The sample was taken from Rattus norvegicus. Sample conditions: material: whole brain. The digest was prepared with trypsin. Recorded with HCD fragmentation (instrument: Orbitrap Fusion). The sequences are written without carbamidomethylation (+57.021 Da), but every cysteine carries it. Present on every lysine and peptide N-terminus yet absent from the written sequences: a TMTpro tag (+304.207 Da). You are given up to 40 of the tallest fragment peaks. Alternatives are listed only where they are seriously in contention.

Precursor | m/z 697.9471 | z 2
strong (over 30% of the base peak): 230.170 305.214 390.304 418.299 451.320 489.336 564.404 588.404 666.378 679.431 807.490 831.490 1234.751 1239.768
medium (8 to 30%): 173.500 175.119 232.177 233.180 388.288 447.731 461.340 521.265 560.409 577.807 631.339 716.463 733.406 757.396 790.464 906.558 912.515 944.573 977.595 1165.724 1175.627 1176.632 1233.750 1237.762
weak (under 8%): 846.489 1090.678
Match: LAVQDLK
Assignment confidence: firm
Also possible: none close
Chemical formula: C51[13C]14H113N11[15N]4O17
Mass error: +0.5 ppm
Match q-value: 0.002
Ion assignments: 451.320 is y1 +K, 564.404 is y2 +L, 679.431 is y3 +D, 807.490 is y4 +Q, 906.558 is y5 +V, 977.595 is y6 +A, 418.299 is b1 +L, 489.336 is b2 +A, 588.404 is b3 +V, 716.463 is b4 +Q, 831.490 is b5 +D, 944.573 is b6 +L, 790.464 is y4-NH3, 390.304 is a1, 461.340 is a2, 560.409 is a3, 305.214 is intact tag